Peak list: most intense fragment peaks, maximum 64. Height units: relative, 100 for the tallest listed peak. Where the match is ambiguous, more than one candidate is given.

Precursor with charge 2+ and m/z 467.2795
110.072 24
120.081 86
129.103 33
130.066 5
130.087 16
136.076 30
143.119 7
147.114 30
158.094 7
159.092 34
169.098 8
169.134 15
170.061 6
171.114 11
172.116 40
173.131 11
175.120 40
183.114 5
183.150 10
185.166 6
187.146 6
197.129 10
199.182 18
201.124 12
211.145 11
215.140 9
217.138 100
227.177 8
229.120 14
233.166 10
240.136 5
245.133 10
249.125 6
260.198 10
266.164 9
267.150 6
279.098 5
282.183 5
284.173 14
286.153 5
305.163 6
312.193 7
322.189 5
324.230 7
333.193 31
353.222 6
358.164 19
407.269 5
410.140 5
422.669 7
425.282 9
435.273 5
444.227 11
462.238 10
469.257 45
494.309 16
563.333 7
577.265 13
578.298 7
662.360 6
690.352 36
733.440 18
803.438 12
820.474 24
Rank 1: ISGLQIFR
Estimated confidence: 99%
Elemental formula: C43H72N12O11
Share of listed intensity explained: 25%
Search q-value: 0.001
Measured neutral mass: 932.544 Da
Residues whose order the peaks leave open: G3-L4
Interpreted peaks:
| m/z | ion |
|---|---|
| 120.081 | F immonium |
| 175.120 | y1 |
| 820.474 | y7 |
| 733.440 | y6 |
| 201.124 | b2 |
| 803.438 | y7-NH3 |
| 173.131 | a2 |
| 158.094 | y1-NH3 |
| 563.333 | y4 |
| 353.222 | b4-H2O |
| 305.163 | y2-NH3 |
| 435.273 | y3 |
| 322.189 | y2 |
| 183.114 | b2-H2O |
| 240.136 | b3-H2O |

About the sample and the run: Digestion protease: trypsin. Fragmentation method: HCD.